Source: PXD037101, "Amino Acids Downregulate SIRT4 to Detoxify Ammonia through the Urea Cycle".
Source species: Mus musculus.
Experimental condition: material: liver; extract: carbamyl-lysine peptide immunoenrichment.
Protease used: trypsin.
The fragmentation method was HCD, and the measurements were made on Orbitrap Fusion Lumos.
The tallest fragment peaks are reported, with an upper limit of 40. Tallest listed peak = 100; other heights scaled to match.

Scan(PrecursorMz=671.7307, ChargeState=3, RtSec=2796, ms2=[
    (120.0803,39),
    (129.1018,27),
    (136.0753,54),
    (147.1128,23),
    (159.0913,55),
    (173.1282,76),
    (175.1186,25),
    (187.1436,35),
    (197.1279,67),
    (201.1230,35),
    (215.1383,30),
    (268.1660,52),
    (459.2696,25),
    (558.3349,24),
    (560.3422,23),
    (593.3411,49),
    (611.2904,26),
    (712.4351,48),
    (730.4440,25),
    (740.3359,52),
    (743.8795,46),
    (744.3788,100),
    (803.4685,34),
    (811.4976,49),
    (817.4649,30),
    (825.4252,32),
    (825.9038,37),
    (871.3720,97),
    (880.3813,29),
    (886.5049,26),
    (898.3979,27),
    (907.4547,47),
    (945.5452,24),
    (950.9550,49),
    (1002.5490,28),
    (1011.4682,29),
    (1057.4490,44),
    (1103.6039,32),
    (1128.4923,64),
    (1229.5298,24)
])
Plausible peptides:
  SVK[Carbamidomethyl]GLVAVVTGGASGLGLATAK, 35%
  something else, 65%
Fragment annotation: 129.1018 is y1-H2O | 147.1128 is y1 | 201.1230 is y2-NH3 | 560.3422 is y6 | 712.4351 is b7 | 730.4440 is y8 | 803.4685 is b18-H2O++ | 811.4976 is b8 | 817.4649 is y9 | 945.5452 is y11 | 1002.5490 is y12 | 1103.6039 is y13